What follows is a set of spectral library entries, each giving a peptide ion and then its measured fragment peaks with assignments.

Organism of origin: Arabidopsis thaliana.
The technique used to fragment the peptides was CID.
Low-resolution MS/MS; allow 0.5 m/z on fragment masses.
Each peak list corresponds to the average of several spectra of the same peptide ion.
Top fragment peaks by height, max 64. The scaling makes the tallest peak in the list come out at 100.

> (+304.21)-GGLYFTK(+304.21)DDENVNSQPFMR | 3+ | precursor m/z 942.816
m/z: 1262.41; I: 100 | m/z: 746.07; I: 60; label: b8++ | m/z: 803.29; I: 59; label: b9++ | m/z: 804.15; I: 57 | m/z: 1092.27; I: 49; label: y9+ | m/z: 1221.52; I: 46; label: y10+
m/z: 931.36; I: 45 | m/z: 1336.54; I: 44; label: y11+ | m/z: 1261.53; I: 44; label: b17++ | m/z: 921.46; I: 43 | m/z: 1066.61; I: 39; label: y15++ | m/z: 1222.52; I: 39; label: y10+ isotope
m/z: 1090.42; I: 38 | m/z: 1091.24; I: 36 | m/z: 1304.75; I: 36 | m/z: 1263.28; I: 35 | m/z: 647.48; I: 34 | m/z: 1337.50; I: 32; label: y11+ isotope
m/z: 1139.87; I: 29 | m/z: 550.31; I: 27; label: y4+ | m/z: 1253.41; I: 24 | m/z: 747.14; I: 24 | m/z: 1305.86; I: 23 | m/z: 1303.64; I: 23
m/z: 1204.60; I: 21; label: y17++ | m/z: 1138.99; I: 21; label: b15++ or y16-H2O++ | m/z: 924.79; I: 19; label: b11++ | m/z: 879.35; I: 19; label: y7+ | m/z: 1254.19; I: 19 | m/z: 1093.42; I: 19; label: y9+ isotope
m/z: 1244.37; I: 19 | m/z: 695.34; I: 18; label: b4+ | m/z: 925.78; I: 18 | m/z: 1067.80; I: 16 | m/z: 1148.45; I: 15; label: y16++ | m/z: 868.04; I: 15; label: b10++
m/z: 697.29; I: 14 | m/z: 930.66; I: 14 | m/z: 1301.54; I: 14 | m/z: 922.47; I: 13 | m/z: 1203.43; I: 13 | m/z: 1341.29; I: 12
m/z: 1032.55; I: 12 | m/z: 1186.57; I: 12 | m/z: 1296.67; I: 12 | m/z: 1205.56; I: 11 | m/z: 1333.08; I: 11 | m/z: 1140.87; I: 11
m/z: 916.21; I: 11 | m/z: 1252.55; I: 11 | m/z: 1031.73; I: 10; label: b13++ | m/z: 1058.93; I: 10 | m/z: 1264.04; I: 10 | m/z: 765.36; I: 10; label: y6+
m/z: 1228.71; I: 10 | m/z: 1223.59; I: 10 | m/z: 551.38; I: 10; label: y4+ isotope | m/z: 880.38; I: 10; label: y7+ isotope | m/z: 1131.26; I: 9 | m/z: 974.89; I: 9
m/z: 1331.90; I: 9 | m/z: 1127.09; I: 9 | m/z: 908.92; I: 9 | m/z: 1074.67; I: 8
Est. probability: 0.99